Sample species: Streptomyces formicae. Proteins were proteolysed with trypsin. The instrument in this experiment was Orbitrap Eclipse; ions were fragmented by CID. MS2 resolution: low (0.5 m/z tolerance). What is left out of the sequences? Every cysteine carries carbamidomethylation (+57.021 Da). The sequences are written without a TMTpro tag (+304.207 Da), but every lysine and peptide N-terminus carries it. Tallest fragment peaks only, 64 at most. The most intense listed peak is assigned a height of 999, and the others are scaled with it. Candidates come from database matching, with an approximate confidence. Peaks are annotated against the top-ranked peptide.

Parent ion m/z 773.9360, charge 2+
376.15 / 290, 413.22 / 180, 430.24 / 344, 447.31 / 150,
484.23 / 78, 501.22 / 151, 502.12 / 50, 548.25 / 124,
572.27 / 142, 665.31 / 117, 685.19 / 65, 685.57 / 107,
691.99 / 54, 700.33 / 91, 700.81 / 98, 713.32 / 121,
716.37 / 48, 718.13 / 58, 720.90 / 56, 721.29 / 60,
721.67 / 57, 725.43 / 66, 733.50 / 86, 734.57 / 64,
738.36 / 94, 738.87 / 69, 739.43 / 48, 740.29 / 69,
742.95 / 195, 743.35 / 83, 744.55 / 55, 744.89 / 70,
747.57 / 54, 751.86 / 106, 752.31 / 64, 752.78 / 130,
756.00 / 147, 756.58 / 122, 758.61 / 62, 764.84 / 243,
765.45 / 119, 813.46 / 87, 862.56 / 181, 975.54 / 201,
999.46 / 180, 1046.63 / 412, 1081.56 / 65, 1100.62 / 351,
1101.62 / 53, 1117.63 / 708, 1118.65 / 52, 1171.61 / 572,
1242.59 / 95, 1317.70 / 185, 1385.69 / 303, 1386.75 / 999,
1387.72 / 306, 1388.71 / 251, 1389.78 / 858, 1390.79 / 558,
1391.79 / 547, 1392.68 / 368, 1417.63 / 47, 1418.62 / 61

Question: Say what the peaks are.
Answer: {"430.24": "y4", "501.22": "y5", "572.27": "y6", "685.57": "y7", "813.46": "y8", "999.46": "y9", "1100.62": "y10", "1171.61": "y11", "376.15": "b1", "447.31": "b2", "548.25": "b3", "862.56": "b5", "975.54": "b6", "1046.63": "b7", "1117.63": "b8", "413.22": "y4-NH3", "484.23": "y5-NH3", "716.37": "b4-H2O", "764.84": "parent-H2O++", "502.12": "y5 isotope", "1101.62": "y10 isotope", "1118.65": "b8 isotope"}

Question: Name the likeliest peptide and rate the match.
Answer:
1) AATWQLAAPGTR	0.99

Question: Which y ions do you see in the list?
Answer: y4, y5, y6, y7, y8, y9, y10 and y11.